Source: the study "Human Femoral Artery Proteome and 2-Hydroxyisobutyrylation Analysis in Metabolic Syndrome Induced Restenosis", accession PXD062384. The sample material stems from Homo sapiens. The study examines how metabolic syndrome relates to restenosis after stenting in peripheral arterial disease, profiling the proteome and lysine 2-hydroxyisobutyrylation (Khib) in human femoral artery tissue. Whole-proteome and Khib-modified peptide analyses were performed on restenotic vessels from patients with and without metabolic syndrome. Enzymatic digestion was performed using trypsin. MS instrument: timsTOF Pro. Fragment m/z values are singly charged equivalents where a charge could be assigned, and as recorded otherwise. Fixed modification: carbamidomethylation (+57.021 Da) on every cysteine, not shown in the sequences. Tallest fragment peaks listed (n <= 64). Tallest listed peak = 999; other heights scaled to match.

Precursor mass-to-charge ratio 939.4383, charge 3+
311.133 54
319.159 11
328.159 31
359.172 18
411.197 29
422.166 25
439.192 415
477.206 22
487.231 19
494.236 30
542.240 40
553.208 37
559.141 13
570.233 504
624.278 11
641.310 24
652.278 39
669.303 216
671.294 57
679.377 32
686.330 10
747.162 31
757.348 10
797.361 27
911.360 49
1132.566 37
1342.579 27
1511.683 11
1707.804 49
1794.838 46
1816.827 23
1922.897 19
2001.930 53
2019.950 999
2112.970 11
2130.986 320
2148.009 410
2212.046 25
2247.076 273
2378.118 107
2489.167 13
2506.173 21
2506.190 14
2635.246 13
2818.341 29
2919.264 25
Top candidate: HDSVDSGVSKGAYAGITGNPSGWHSSSR (prob. 0.60)
Observed mass: 2815.293 Da
Peaks accounted for:
a(4) 411.20
b(4) 439.19
int. PSGWHS 652.28
y(15) 2+ 757.35
b(19) 1816.83
y(20)-H2O 2001.93
y(20) 2019.95
y(24) 2378.12